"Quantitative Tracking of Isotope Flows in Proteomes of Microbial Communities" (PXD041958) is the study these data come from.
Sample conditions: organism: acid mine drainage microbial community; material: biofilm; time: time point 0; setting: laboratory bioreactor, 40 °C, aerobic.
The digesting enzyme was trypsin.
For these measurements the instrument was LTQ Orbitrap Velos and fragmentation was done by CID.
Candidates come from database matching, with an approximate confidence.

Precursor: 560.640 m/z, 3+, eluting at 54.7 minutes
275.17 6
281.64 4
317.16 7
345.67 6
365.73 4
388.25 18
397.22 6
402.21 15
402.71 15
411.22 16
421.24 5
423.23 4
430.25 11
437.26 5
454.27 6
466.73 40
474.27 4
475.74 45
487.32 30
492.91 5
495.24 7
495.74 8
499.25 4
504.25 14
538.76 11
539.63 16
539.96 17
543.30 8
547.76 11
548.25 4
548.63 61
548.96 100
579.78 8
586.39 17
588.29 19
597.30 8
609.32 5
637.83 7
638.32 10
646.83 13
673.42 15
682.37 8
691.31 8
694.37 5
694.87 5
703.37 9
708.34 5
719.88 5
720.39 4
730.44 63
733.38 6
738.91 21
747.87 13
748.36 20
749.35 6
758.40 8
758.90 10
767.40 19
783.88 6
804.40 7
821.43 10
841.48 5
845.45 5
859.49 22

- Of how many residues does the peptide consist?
  Residues: 16.

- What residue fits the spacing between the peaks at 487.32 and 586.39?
  Gap 99.07: valine (V), residue mass 99.07.

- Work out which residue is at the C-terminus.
  The residue is lysine (K).

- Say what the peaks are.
  275.17,y2
388.25,y3
487.32,y4
586.39,y5
673.42,y6
730.44,y7
365.73,y7²⁺
859.49,y8
430.25,y8²⁺
719.88,y14²⁺
708.34,b7
821.43,b8
411.22,b8²⁺
475.74,b9²⁺
504.25,b10²⁺
547.76,b11²⁺
597.30,b12²⁺
646.83,b13²⁺
703.37,b14²⁺
767.40,b15²⁺
841.48,y8-H2O
421.24,y8-H2O²⁺
281.64,b5-H2O²⁺
317.16,b6-H2O²⁺
691.31,b7-NH3
345.67,b7-H2O²⁺
804.40,b8-NH3
402.21,b8-H2O²⁺
402.71,b8-NH3²⁺
466.73,b9-H2O²⁺
495.24,b10-H2O²⁺
495.74,b10-NH3²⁺
538.76,b11-H2O²⁺
588.29,b12-H2O²⁺
637.83,b13-H2O²⁺
638.32,b13-NH3²⁺
694.37,b14-H2O²⁺
694.87,b14-NH3²⁺
758.40,b15-H2O²⁺
758.90,b15-NH3²⁺

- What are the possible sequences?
  QISHNAGLEGSVVLQK
Probability correct: 99%
Runners-up: none in contention

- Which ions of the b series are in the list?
  b7, b8, b9, b10, b11, b12, b13, b14 and b15.

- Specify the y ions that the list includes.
  y2, y3, y4, y5, y6, y7, y8 and y14.

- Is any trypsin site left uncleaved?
  Missed sites: 0.